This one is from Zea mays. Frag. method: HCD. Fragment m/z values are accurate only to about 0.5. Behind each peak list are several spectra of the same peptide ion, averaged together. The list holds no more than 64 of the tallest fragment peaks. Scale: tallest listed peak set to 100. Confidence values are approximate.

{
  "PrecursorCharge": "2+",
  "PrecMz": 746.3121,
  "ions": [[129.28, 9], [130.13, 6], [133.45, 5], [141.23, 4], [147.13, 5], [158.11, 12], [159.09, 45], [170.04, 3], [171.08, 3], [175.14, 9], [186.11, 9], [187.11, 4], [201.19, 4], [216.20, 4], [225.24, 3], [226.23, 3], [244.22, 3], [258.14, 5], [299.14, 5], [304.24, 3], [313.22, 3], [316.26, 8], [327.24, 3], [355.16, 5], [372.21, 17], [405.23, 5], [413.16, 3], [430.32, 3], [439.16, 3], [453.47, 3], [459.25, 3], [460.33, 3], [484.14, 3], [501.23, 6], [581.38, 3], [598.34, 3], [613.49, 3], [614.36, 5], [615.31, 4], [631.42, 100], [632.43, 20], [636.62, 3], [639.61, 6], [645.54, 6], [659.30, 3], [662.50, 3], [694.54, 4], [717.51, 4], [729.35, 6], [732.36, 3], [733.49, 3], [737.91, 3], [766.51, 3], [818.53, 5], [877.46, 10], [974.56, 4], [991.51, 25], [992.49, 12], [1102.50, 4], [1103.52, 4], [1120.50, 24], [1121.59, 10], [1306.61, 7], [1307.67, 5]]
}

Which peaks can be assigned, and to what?
a2 or y1-NH3 at 158.11 | imm. W at 159.09 | y1 at 175.14 | b2 at 186.11 | y2 at 304.24 | b3-NH3 at 355.16 | b3 at 372.21 | y3 at 405.23 | b4-NH3 at 484.14 | b4 at 501.23 | b5-NH3 at 598.34 | y5-NH3 at 614.36 | b5 at 615.31 | y5 at 631.42 | y5 13C at 632.43 | y7 at 877.46 | y8 at 991.51 | y8 13C at 992.49 | y9-H2O at 1102.50 | y9 at 1120.50 | y9 13C at 1121.59 | y10 at 1306.61 | y10 13C at 1307.67

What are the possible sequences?
  NAWENMDPETER, high